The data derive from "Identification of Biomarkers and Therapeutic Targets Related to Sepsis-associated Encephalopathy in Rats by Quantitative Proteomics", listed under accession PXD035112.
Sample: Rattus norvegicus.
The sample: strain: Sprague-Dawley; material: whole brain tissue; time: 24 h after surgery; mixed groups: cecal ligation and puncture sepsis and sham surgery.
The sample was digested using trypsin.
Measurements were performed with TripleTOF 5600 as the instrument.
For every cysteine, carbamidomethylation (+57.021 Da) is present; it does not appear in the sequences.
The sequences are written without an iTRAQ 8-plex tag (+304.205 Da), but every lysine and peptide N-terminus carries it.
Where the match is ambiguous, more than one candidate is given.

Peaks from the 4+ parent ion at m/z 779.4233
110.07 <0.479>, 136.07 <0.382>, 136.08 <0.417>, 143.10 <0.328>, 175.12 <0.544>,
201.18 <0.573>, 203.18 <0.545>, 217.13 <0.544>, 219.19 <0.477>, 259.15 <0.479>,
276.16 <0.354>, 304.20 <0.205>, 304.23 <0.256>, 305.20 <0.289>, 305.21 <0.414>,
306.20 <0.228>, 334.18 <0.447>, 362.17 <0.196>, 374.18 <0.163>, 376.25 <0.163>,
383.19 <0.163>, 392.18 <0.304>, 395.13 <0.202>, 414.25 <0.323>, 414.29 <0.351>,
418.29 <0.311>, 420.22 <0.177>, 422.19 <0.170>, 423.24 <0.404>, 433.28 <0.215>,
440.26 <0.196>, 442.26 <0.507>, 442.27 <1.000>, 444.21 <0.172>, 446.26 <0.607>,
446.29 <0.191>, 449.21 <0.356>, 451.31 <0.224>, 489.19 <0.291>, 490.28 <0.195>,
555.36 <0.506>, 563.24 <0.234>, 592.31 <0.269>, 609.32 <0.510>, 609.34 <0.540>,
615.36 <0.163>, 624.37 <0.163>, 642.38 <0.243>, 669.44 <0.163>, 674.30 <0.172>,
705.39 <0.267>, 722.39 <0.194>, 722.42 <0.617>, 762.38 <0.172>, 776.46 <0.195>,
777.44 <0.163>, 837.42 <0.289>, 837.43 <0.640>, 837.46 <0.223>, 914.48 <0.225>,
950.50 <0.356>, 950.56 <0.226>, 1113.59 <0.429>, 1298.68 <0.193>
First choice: HISPSAKPFENGQYLDIYGITR [firm, 99%]
Formula: C128[13C]14H220N36[15N]2O40; Calculated mass: 3113.6759 Da; Precursor error: -3.8 ppm; Intensity explained: 40%; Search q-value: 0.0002; Protein: Neuronal growth regulator 1 (Negr1, Q9Z0J8); Protein positions: 168-189; Precursor neutral mass: 3113.664 Da; Order not shown by the fragments: P4-N11, G12-Q13, G19-I20
Peak annotations:
b1: 442.27
y7: 837.43
y6: 722.42
y4: 446.26
y1: 175.12
y5: 609.34
b2: 555.36
y2-NH3: 259.15
IYG internal: 334.18
y9: 1113.59
intact tag: 305.21
y2: 276.16
YLD internal: 392.18
y5-NH3: 592.31
y6-NH3: 705.39
b3: 642.38
b14+++: 722.39
y11: 1298.68
y13-H2O++: 762.38
b3-H2O: 624.37